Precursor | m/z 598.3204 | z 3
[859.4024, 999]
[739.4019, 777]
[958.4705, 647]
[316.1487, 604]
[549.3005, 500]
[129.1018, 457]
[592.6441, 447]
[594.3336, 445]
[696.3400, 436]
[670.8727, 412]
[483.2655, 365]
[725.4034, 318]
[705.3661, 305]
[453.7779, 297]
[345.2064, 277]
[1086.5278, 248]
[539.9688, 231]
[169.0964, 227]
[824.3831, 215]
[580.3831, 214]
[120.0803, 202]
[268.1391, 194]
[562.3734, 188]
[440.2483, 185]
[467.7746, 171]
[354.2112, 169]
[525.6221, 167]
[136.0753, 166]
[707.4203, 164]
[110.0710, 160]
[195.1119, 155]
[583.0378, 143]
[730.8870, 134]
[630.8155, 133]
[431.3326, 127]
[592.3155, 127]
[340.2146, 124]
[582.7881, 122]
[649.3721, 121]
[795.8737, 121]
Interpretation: (pyro)-QRTPKIQVYSRHPAE (99%)
Modifications: cyclisation to pyroglutamate on the N-terminus | Bond coverage: 8 of 14 | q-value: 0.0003 | Source protein: Beta-2-microglobulin (B2M, P61769) | Position in protein: 22-36 | Observed mass: 1791.939 Da | Order not shown by the fragments: Q1-R2, T3-K5, S10-R11, P13-E15
Marked peaks: y7 at 859.4024, b12²⁺ at 739.4019, y8 at 958.4705, y3 at 316.1487, p-NH3³⁺ at 592.6441, b5 at 594.3336, y6 at 696.3400, b11²⁺ at 670.8727, b6-H2O²⁺ at 345.2064, y9 at 1086.5278, internal PA at 169.0964, b2 at 268.1391, b8²⁺ at 467.7746, b6²⁺ at 354.2112, imm. Y at 136.0753, b6 at 707.4203, imm. H at 110.0710, b12-NH3²⁺ at 730.8870, p-H2O³⁺ at 592.3155

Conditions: The sample was prepared from Homo sapiens. Sample details: material: tumor tissue; clinical group: clear cell renal cell carcinoma; extract: HLA class II peptides (Tü39 and L243 immunoprecipitation). A protease was not used on the sample before the peptides were measured. The instrument was LTQ Orbitrap, and the fragmentation method was HCD.